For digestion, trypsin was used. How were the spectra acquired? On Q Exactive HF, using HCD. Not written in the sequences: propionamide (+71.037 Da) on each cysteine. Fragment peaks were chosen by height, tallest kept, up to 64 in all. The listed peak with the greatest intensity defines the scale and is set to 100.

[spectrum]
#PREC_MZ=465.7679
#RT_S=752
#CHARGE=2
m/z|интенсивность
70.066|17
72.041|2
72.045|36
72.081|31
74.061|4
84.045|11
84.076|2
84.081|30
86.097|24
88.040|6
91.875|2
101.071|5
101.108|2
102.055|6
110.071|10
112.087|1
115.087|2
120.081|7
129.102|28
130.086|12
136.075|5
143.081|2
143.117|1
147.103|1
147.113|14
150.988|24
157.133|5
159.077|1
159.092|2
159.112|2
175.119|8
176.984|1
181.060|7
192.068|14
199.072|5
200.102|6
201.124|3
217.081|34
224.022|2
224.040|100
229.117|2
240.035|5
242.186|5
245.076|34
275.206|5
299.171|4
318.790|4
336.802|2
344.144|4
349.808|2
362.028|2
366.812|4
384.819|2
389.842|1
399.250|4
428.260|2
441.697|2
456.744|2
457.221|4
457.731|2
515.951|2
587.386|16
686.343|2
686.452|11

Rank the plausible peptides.
EDVLQKAK
Chance of being right: 0.95
Could also be: none

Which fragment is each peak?
  147.113 y1
  587.386 y5
  686.452 y6
  245.076 b2
  344.144 b3
  129.102 y1-H2O
  130.086 y1-NH3
  201.124 y2-NH3
  102.055 a1
  217.081 a2
  72.081 imm V
  84.045 imm E-H2O
  84.081 imm K-NH3
  86.097 imm L/I
  88.040 imm D
  101.071 imm Q
  101.108 imm K

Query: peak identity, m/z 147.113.
The peak at m/z 147.113 comes from y1, that is, the last residue (K), charge 1+.